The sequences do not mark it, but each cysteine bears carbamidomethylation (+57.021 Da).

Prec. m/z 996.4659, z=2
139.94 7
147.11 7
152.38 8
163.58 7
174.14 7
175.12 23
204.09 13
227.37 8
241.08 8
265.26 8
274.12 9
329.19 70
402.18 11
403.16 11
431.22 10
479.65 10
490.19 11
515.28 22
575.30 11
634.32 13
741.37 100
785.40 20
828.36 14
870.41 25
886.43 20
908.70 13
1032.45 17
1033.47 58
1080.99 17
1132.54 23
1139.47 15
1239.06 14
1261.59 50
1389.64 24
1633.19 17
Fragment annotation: 741.37 -> y6 | 329.19 -> y3 | 1033.47 -> y8 | 1261.59 -> y10 | 870.41 -> y7 | 1389.64 -> y11 | 1132.54 -> y9 | 175.12 -> y1 | 515.28 -> y4 | 490.19 -> b4 | 403.16 -> internal ECL | 402.18 -> internal CLQ
Matches:
  LSECLQEVYEPEWPGR 99%
Elemental formula: C88H130N22O29S | Monoisotopic mass: 1990.9095 Da | Mass error: +3.9 ppm | Cleavages seen: 10 of 15 | From protein: Myc box-dependent-interacting protein 1 (Bin1, O08539) | Observed mass: 1990.917 Da

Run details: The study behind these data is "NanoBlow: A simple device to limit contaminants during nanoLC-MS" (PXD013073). This one is from Mus musculus. Recorded for this sample: material: brain tryptic digest; dose: 100 ng peptide injected. Digestion: trypsin. The spectra come from Q Exactive, and fragmentation was by HCD.